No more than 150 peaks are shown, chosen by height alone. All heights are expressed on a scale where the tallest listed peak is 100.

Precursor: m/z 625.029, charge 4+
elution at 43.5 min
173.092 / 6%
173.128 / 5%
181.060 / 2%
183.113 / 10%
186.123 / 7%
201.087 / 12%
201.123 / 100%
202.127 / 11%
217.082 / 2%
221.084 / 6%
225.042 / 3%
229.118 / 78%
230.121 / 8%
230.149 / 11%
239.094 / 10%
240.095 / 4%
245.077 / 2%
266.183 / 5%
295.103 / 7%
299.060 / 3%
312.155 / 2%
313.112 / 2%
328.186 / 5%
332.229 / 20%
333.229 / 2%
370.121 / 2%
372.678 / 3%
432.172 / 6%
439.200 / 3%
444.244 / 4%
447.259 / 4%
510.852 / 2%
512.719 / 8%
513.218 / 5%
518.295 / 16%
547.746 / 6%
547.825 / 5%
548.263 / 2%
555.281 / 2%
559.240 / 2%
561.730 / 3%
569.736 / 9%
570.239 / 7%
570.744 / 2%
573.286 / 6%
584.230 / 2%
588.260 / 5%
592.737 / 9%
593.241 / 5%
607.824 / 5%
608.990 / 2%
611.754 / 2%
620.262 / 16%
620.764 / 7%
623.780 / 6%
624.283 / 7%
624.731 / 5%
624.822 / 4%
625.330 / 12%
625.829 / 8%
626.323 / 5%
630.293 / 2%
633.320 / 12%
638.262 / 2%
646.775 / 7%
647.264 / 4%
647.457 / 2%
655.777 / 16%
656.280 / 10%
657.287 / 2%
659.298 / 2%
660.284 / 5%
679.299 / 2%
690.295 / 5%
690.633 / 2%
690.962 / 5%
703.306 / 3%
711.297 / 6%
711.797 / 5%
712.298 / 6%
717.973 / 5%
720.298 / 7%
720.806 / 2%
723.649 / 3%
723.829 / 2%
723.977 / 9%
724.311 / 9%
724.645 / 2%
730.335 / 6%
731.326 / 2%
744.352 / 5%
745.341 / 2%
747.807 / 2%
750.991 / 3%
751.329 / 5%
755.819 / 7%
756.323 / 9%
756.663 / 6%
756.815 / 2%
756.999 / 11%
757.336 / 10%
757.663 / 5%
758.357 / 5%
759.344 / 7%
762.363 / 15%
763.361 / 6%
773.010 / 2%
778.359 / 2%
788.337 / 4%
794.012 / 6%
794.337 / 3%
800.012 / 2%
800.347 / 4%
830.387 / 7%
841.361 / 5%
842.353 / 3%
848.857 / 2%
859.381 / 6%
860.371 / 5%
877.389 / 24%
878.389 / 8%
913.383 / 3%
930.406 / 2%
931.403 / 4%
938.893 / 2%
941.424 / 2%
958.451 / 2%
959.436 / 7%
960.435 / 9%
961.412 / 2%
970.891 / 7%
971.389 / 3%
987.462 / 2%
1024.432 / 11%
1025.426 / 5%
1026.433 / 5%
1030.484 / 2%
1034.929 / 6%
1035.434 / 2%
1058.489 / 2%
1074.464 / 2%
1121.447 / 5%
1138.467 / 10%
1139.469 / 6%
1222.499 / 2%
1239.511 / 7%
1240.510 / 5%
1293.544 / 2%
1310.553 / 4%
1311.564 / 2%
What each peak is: a2 at 201.123, b2 at 229.118, y8 at 877.389, y3 at 332.229, y5 at 518.295, y11++ at 620.262, y12++ at 655.777, y7 at 762.363, y6 at 633.320, int Q(deam)A at 201.087, y21+++ at 756.999, int TK at 230.149, y9 at 1024.432, a2 isotope at 202.127, y10 at 1138.467, y21+++ isotope at 757.336, y12++ isotope at 656.280, y10++ at 569.736, y20+++ isotope at 724.311, y14++ isotope at 756.323, y20+++ at 723.977, y8 isotope at 878.389, b2 isotope at 230.121, y9++ at 512.719, y11++ isotope at 620.764, int GK at 186.123, y11 at 1239.511, y13++ at 720.298, y12-H2O++ at 646.775, y10++ isotope at 570.239, y12-CH4SO++ isotope at 624.283, y14++ at 755.819, y18++ at 970.891, int AT at 173.092, y12-CH4SO++ at 623.780, y7 isotope at 763.361, y8-H2O at 859.381, y13-H2O++ 2nd isotope at 712.298, y10 isotope at 1139.469, y19++ at 1034.929, y13-H2O++ at 711.297, y11-CH4SO++ at 588.260, y13-H2O++ isotope at 711.797, y8-NH3 at 860.371, y21+++ 2nd isotope at 757.663, y9++ isotope at 513.218, y7-H2O at 744.352, y10-NH3 at 1121.447, y11 isotope at 1240.510, b3 at 328.186, y19+++ at 690.295, y12 at 1310.553, int VTKD at 444.244, y22+++ isotope at 800.347, y4 at 447.259, y12-NH3++ at 647.264, y7-H2O++ at 372.678, y18++ isotope at 971.389, y17++ at 913.383, y8++ at 439.200, int DE at 245.077, y20+++ 2nd isotope at 724.645, y11-NH3++ at 611.754, y11-NH3 at 1222.499, y10++ 2nd isotope at 570.744, y13++ isotope at 720.806, y10-CH4SO at 1074.464, b9 at 987.462, y22+++ at 800.012, y16++ at 848.857, y12-NH3 at 1293.544, y19++ isotope at 1035.434, int DE-CO at 217.082, y18-CH4SO++ at 938.893, y12 isotope at 1311.564, y7-NH3 at 745.341, b10 at 1058.489, y19+++ isotope at 690.633, y3 isotope at 333.229
Match: VEVTKDEGQ(deam)AEATNM(ox)DEDADGKK (good, 95%)
Modifications: deamidation on Q9 and oxidation on M15
Molecular formula: C99H161N27O46S
Theoretical neutral mass: 2496.0810 Da
Bonds covered: 19 of 22
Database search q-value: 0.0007

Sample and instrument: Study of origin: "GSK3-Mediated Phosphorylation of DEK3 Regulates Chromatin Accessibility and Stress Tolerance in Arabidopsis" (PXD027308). organism=Arabidopsis thaliana. The digest was prepared with trypsin. Fragmentation was carried out by HCD, with Q Exactive as the instrument.